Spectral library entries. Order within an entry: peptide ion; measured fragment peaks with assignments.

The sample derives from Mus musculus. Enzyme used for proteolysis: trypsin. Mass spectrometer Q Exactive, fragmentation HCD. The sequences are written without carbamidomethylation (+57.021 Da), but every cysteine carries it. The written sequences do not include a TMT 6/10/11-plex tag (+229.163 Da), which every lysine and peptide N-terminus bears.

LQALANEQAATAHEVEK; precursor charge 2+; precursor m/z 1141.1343
2329.063 | 4.3
1420.536 | 3.6
1341.101 | 3.4
1295.674 | 4.0 = y10-NH3+
1230.169 | 4.1
1168.648 | 5.3 = b9+
1114.607 | 3.8
1097.613 | 11.8 = b8+
1042.577 | 5.0 = y7+
977.800 | 3.8
969.560 | 5.1 = b7+
941.528 | 12.2 = y6+
870.489 | 20.6 = y5+
840.518 | 13.9 = b6+
839.939 | 4.7
754.739 | 3.7
733.429 | 12.6 = y4+
726.471 | 28.9 = b5+
655.434 | 44.0 = b4+
627.440 | 6.3 = a4+
620.962 | 3.5
604.387 | 18.2 = y3+
569.187 | 3.4
566.579 | 2.7
542.351 | 56.7 = b3+
514.356 | 12.5 = a3+
505.319 | 30.8 = y2+
493.590 | 3.0
471.314 | 55.3 = b2+
443.320 | 3.5 = a2+
433.626 | 3.1
426.596 | 3.5
383.175 | 3.7
383.080 | 2.8
376.276 | 50.9 = y1+
343.255 | 44.1 = b1+
315.259 | 21.1 = a1+
287.077 | 3.0
230.170 | 100.0 = whole tag
212.649 | 3.1
209.104 | 3.3 = int. AH
204.618 | 3.0
189.172 | 2.8
188.160 | 13.6
186.153 | 3.6
180.217 | 2.9
176.160 | 3.8
147.045 | 2.8
112.352 | 2.6
110.072 | 5.9 = imm(H)
104.584 | 2.6
How sure: confident

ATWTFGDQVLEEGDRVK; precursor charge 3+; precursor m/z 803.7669
1401.791 | 4.5 = y10+
1273.737 | 5.4 = y9+
1246.675 | 4.8
1244.667 | 4.1
1174.663 | 8.2 = y8+
1136.559 | 7.7 = b8+
1127.083 | 5.6
1061.580 | 6.7 = y7+
1008.500 | 27.7 = b7+
932.538 | 6.5 = y6+
911.483 | 10.2 = y14++
893.473 | 13.3 = b6+
860.956 | 5.0 = y13++
836.451 | 13.6 = b5+
818.440 | 5.4 = b5-H2O+
787.416 | 4.0 = y12++
786.468 | 7.1 = y5-NH3+
758.912 | 4.4 = y11++
701.399 | 38.5 = y10++
692.888 | 22.5 = y10-NH3++
692.394 | 10.6 = y10-H2O++
689.383 | 27.4 = b4+
671.372 | 10.3 = b4-H2O+
661.389 | 4.6 = a4+
654.367 | 4.3
645.357 | 5.0
637.371 | 5.5 = y9++
631.446 | 16.1 = y3+
614.419 | 6.3 = y3-NH3+
594.383 | 9.3
588.335 | 17.1 = b3+
587.836 | 4.6 = y8++
570.325 | 6.3 = b3-H2O+
560.341 | 10.9 = a3+
539.340 | 9.4
475.345 | 17.0 = y2+
466.772 | 16.1 = y6++
440.210 | 4.9
402.254 | 51.0 = b2+
384.245 | 5.2 = b2-H2O+
376.276 | 50.6 = y1+
374.261 | 9.0 = a2+
358.229 | 9.3
343.254 | 6.4
316.227 | 35.9 = y3++
310.140 | 5.6
301.208 | 37.2 = b1+
301.114 | 8.0 = int. GDQ
288.134 | 5.8 = int. TW
273.213 | 24.7 = a1+
244.093 | 7.7 = int. DQ
230.170 | 100.0 = whole tag
200.140 | 4.1
190.083 | 4.4
188.160 | 8.3
186.153 | 5.4
183.113 | 5.2
176.160 | 7.3
173.150 | 4.4
173.056 | 7.0 = int. GD
159.092 | 7.3 = imm(W)
133.061 | 5.5
120.081 | 21.1 = imm(F)
110.072 | 4.9
How sure: confident

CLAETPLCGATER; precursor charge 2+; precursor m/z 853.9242
1551.707 | 13.2
1550.702 | 9.8
1549.708 | 6.9
1478.660 | 2.8
1318.641 | 7.5 = y12+ isotope
1317.638 | 6.3 = y12+
1205.561 | 5.6
1204.562 | 2.9 = y11+
1134.528 | 3.2
1004.481 | 12.8 = y9+
961.453 | 6.2
960.457 | 5.8
903.432 | 14.8 = y8+
886.414 | 2.5 = y8-NH3+
832.904 | 2.6
832.413 | 8.8
804.481 | 2.4
804.412 | 22.7 = b5+
786.400 | 6.3 = b5-H2O+
776.415 | 2.5 = a5+
732.411 | 2.6
709.370 | 5.2
703.364 | 31.5 = b4+
675.369 | 5.8 = a4+
638.334 | 2.7
574.321 | 21.9 = b3+
559.328 | 2.6
546.381 | 6.3
533.270 | 2.7 = y5+
505.319 | 6.2
503.284 | 22.3 = b2+
475.293 | 10.7 = a2+
458.281 | 8.0
412.276 | 3.2
390.201 | 51.6 = b1+
376.276 | 32.7
371.174 | 3.0 = int. PLC
362.205 | 37.3 = a1+
358.228 | 5.9
335.135 | 3.2
329.238 | 6.6
301.244 | 6.8
299.192 | 2.8
289.096 | 2.7 = int. CGA
284.125 | 2.7
264.098 | 7.5
247.197 | 2.8
230.170 | 100.0 = whole tag
213.087 | 2.7
211.144 | 2.9 = int. PL
188.160 | 11.9
187.071 | 5.3
186.153 | 8.4
183.149 | 5.9 = int. PL-CO
176.160 | 7.2
175.156 | 6.1
175.119 | 30.7 = y1+
173.150 | 9.1
158.093 | 7.3 = y1-NH3+
124.087 | 5.8
116.071 | 5.5
115.087 | 5.4
112.087 | 2.5 = imm(R-NH3)
110.072 | 7.1
How sure: confident